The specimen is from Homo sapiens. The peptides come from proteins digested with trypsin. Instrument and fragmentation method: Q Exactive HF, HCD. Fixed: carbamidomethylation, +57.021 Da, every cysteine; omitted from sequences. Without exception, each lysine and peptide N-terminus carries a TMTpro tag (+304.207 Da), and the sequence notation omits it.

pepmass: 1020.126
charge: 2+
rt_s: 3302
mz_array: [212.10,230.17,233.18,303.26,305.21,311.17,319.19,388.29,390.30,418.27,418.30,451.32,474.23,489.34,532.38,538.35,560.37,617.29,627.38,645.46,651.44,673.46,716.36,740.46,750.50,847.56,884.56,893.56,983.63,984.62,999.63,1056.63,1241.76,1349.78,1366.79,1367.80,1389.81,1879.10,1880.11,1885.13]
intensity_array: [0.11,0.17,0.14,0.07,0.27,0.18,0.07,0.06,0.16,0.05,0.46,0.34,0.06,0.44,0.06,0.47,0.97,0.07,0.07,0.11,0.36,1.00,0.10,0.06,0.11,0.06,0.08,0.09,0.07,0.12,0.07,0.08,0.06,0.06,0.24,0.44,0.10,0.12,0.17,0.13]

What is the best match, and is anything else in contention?
LAALPNVYE(+14.02)VISK [very likely, 90%]

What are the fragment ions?
* 212.10 = internal PN
* 305.21 = cleaved tag
* 311.17 = internal PNV
* 390.30 = a1
* 418.30 = b1
* 451.32 = y1
* 474.23 = internal PNVY
* 489.34 = b2
* 532.38 = a3
* 538.35 = y2
* 560.37 = b3
* 617.29 = internal PNVYE(+14.02)
* 645.46 = a4
* 651.44 = y3
* 673.46 = b4
* 716.36 = internal PNVYE(+14.02)V
* 750.50 = y4
* 884.56 = b6
* 893.56 = y5
* 983.63 = b7
* 1056.63 = y6
* 1366.79 = y9

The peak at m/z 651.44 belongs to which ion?
m/z 651.44 is identified as y3, representing the last 3 residues (ISK), charge 1+.

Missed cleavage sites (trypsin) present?
None.

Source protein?
DNA replication licensing factor MCM5 (MCM5, P33992), residues 325 to 337.

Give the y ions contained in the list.
y1, y2, y3, y4, y5, y6 and y9.